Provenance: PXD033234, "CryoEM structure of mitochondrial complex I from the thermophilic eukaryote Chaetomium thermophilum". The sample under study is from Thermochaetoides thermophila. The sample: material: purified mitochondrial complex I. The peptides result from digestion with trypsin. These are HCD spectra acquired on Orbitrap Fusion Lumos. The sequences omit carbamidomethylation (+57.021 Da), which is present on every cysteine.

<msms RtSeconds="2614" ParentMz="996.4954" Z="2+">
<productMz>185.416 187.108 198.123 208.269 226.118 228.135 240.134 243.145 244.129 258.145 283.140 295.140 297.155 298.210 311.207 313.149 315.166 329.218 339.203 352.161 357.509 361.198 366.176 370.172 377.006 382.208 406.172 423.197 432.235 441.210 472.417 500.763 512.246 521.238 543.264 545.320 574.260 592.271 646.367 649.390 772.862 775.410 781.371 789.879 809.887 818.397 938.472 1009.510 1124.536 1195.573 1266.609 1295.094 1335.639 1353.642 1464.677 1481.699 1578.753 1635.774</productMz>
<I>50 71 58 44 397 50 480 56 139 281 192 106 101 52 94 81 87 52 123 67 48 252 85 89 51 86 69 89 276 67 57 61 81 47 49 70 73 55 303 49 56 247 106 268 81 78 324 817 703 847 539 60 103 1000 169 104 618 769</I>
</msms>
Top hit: AVSVGPQSAADAYETLAWR (very strong, 99%)
Formula: C88H134N24O29 | Monoisotopic mass: 1990.9749 Da | Mass error: +0.7 ppm | Backbone bonds with an ion: 15 of 18 | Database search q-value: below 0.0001 | Protein match: Dihydrosphingosine 1-phosphate phosphatase-like protein (CTHT_0001770, G0RZ56) | Location: 405-423 | Taxon: Chaetomium thermophilum | Neutral mass: 1990.976 Da
Interpreted peaks:
- internal-VS, 187.108
- internal-PQ-CO, 198.123
- internal-PQ, 226.118
- b(3)-H2O, 240.134
- internal-SVG, 244.129
- b(3), 258.145
- internal-GPQ, 283.140
- internal-PQS-H2O, 295.140
- internal-PQS, 313.149
- b(4)-H2O, 339.203
- y(2), 361.198
- internal-GPQS, 370.172
- internal-VGPQ, 382.208
- y(3), 432.235
- y(4), 545.320
- y(5), 646.367
- y(6), 775.410
- y(14)-NH3++, 781.371
- y(14)++, 789.879
- y(15)++, 818.397
- y(7), 938.472
- y(8), 1009.510
- y(9), 1124.536
- y(10), 1195.573
- y(11), 1266.609
- y(12)-H2O, 1335.639
- y(12), 1353.642
- y(13)-NH3, 1464.677
- y(13), 1481.699
- y(14), 1578.753
- y(15), 1635.774